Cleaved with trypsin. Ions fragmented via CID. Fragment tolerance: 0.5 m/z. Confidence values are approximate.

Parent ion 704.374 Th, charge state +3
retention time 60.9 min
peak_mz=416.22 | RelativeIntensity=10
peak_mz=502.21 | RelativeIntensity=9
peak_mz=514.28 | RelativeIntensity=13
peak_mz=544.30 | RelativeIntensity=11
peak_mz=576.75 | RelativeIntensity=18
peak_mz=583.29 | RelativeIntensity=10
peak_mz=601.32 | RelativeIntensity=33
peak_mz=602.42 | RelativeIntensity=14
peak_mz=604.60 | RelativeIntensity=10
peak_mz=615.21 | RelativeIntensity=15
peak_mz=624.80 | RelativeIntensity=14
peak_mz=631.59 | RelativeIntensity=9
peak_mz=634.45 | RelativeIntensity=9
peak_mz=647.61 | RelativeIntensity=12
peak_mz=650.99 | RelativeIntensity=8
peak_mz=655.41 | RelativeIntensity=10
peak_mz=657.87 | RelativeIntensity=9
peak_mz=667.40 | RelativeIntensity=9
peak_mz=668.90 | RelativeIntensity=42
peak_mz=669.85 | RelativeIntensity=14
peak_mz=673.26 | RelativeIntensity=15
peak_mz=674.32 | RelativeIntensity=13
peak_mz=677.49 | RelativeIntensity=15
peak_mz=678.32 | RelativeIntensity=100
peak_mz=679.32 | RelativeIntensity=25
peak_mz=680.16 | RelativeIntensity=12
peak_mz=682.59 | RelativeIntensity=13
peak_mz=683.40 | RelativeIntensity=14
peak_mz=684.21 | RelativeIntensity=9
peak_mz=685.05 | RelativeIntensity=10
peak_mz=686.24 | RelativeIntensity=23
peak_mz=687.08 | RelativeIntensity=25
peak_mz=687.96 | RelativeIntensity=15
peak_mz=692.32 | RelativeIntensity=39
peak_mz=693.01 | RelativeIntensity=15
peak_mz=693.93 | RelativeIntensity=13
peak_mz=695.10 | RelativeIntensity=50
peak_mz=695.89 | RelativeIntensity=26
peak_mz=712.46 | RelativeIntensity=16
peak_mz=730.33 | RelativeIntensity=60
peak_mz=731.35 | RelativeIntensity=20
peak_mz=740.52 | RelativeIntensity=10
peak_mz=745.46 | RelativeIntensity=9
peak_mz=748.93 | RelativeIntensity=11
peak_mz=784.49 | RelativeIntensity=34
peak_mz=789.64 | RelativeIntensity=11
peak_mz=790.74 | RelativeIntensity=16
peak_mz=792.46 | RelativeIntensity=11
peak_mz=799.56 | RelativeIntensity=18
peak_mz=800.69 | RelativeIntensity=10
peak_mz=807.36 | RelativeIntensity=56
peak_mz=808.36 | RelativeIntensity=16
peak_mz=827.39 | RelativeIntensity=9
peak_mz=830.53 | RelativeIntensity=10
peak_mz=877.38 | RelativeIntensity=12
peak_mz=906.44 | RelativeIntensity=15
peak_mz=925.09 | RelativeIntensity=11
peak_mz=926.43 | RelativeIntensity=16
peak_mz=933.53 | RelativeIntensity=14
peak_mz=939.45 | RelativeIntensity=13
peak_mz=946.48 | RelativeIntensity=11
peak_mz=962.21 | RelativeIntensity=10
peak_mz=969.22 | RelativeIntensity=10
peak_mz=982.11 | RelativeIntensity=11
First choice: IGLTEPSQLSIDQNAQGLAR [90%]
Elemental formula: C89H151N27O32 | Explained intensity: 16% | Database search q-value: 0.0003 | Order taken from the database: I1-E5, P6-L9, S10-Q13, G17-L18
Marked peaks: 416.22 (y4), 514.28 (b5), 544.30 (y5), 615.21 (y6), 692.32 (b13 2+), 748.93 (b14 2+), 784.49 (b15 2+), 799.56 (y15 2+), 933.53 (b18 2+), 939.45 (b9), 969.22 (b19 2+)